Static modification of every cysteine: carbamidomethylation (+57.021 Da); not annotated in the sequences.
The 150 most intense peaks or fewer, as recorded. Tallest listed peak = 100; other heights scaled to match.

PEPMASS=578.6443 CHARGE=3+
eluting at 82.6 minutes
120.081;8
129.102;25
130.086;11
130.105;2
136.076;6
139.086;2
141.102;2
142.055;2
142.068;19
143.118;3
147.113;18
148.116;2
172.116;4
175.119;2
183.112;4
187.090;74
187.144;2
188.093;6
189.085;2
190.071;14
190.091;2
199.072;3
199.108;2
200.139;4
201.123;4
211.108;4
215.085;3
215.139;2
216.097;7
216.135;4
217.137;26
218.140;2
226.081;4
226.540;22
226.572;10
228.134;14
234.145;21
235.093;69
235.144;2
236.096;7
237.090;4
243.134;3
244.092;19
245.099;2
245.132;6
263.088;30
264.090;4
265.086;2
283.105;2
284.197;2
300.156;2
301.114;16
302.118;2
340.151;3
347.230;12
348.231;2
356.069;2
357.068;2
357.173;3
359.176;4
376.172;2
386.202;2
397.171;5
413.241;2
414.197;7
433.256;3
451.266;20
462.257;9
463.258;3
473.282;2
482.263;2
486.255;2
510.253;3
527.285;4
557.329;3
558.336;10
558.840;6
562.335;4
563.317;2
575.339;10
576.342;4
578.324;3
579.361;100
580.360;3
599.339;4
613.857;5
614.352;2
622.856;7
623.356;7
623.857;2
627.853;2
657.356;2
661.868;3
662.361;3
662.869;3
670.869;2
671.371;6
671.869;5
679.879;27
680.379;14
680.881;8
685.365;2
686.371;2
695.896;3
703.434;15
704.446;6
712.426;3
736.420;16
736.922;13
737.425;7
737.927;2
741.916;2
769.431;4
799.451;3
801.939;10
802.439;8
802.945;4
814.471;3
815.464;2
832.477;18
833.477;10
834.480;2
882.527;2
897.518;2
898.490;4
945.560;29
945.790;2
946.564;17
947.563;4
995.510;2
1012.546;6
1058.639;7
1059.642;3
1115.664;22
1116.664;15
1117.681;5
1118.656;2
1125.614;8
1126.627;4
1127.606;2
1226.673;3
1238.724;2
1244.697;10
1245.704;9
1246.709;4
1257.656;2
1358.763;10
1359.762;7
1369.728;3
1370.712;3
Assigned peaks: {"147.113": "y1", "234.145": "y2", "347.230": "y3", "462.257": "y4", "575.339": "y5", "703.434": "y6", "832.477": "y7", "945.560": "y8", "473.282": "y8²⁺", "1058.639": "y9", "1115.664": "y10", "558.336": "y10²⁺", "1244.697": "y11", "622.856": "y11²⁺", "679.879": "y12²⁺", "736.420": "y13²⁺", "801.939": "y14²⁺", "263.088": "b2", "376.172": "b3", "129.102": "y1-H2O", "130.086": "y1-NH3", "216.135": "y2-H2O", "557.329": "y5-H2O", "814.471": "y7-H2O", "613.857": "y11-H2O²⁺", "670.869": "y12-H2O²⁺", "671.371": "y12-NH3²⁺", "235.093": "a2", "183.112": "internal-LS-H2O", "200.139": "internal-IN-CO", "201.123": "internal-LS", "215.139": "internal-LE-CO", "216.097": "internal-NE-CO", "217.137": "internal-MI-CO", "226.081": "internal-NE-H2O", "228.134": "internal-IN", "243.134": "internal-LE", "244.092": "internal-NE", "245.132": "internal-MI", "283.105": "internal-NEG-H2O", "284.197": "internal-GLL", "300.156": "internal-EGL", "301.114": "internal-NEG", "359.176": "internal-MIN", "413.241": "internal-EGLL", "414.197": "internal-INEG", "486.255": "internal-EKLD", "130.105": "y1-H2O M+1", "148.116": "y1 M+1", "218.140": "internal-MI-CO M+1", "236.096": "a2 M+1", "264.090": "b2 M+1", "302.118": "internal-NEG M+1", "348.231": "y3 M+1", "463.258": "y4 M+1", "558.840": "y10²⁺ M+1", "576.342": "y5 M+1", "614.352": "y11-H2O²⁺ M+1", "623.356": "y11²⁺ M+1", "623.857": "y11²⁺ M+2", "671.869": "y12-NH3²⁺ M+1", "680.379": "y12²⁺ M+1", "680.881": "y12²⁺ M+2", "736.922": "y13²⁺ M+1", "737.425": "y13²⁺ M+2", "737.927": "y13²⁺ M+3", "802.439": "y14²⁺ M+1", "802.945": "y14²⁺ M+2", "833.477": "y7 M+1", "834.480": "y7 M+2", "946.564": "y8 M+1", "947.563": "y8 M+2", "1059.642": "y9 M+1", "1116.664": "y10 M+1", "1245.704": "y11 M+1", "1246.709": "y11 M+2"}
Potential peptides:
1) MMINEGLLEKLDLSK: near certain
Modifications: none
Calculated monoisotopic mass: 1732.9103 Da
Protein's organism: Fervidobacterium pennivorans

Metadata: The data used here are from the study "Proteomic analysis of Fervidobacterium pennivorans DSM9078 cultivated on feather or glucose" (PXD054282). The origin of the sample is Fervidobacterium pennivorans DSM 9078. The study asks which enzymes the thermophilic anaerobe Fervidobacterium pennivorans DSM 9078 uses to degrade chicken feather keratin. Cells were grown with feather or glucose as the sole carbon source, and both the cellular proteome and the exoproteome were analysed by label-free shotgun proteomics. Sample details: strain: DSM 9078; genome: CP003260. Enzyme: trypsin. Instrument: Orbitrap Exploris 480.